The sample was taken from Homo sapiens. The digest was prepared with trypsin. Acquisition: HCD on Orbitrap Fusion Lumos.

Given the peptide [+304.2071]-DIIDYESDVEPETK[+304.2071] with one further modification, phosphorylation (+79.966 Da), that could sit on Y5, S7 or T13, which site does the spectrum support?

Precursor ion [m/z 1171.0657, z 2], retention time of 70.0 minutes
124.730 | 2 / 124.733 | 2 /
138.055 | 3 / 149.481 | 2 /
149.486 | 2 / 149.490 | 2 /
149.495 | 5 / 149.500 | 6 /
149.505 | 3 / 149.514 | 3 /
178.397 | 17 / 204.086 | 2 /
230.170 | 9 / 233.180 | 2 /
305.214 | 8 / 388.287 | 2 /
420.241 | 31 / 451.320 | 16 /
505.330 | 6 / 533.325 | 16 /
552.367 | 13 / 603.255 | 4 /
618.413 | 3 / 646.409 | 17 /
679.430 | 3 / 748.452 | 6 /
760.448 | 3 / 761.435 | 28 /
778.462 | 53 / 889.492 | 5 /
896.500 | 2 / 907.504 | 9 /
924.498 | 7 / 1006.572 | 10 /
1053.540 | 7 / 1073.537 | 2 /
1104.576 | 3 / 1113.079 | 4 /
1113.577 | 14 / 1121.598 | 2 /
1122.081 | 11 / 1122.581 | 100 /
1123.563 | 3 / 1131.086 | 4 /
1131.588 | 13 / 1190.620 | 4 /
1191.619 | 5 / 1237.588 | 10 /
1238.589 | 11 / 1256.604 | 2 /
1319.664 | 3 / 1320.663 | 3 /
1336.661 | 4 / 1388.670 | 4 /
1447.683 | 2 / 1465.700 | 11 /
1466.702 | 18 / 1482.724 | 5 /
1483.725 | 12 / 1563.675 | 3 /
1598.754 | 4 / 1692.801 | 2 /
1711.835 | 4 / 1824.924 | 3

The modification lies on S7, hence [+304.2071]-DIIDYES[+79.9663]DVEPETK[+304.2071]. The site that agrees with b5 at 924.498 and b6 at 1053.540 is S7 and not Y5. Placement on S7 fits y2 at 552.367, y4 at 778.462 and y6 at 1006.572; placement on T13 does not.

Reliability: confident
Ion assignments: 305.214 (cleaved tag), 420.241 (b1), 451.320 (y1), 505.330 (a2), 533.325 (b2), 552.367 (y2), 618.413 (a3), 646.409 (b3), 760.448 (y4-18), 761.435 (b4), 778.462 (y4), 889.492 (y5-18), 896.500 (a5), 907.504 (y5), 924.498 (b5), 1006.572 (y6), 1053.540 (b6), 1104.576 (y7-17), 1121.598 (y7), 1122.081 (parent-98^2), 1190.620 (y8-98), 1191.619 (y8-98 M+1), 1237.588 (b8-98), 1238.589 (b8-98 M+1), 1319.664 (y9-98), 1320.663 (y9-98 M+1), 1336.661 (b9-98), 1465.700 (b10-98), 1466.702 (b10-98 M+1), 1482.724 (y10-98), 1563.675 (b10)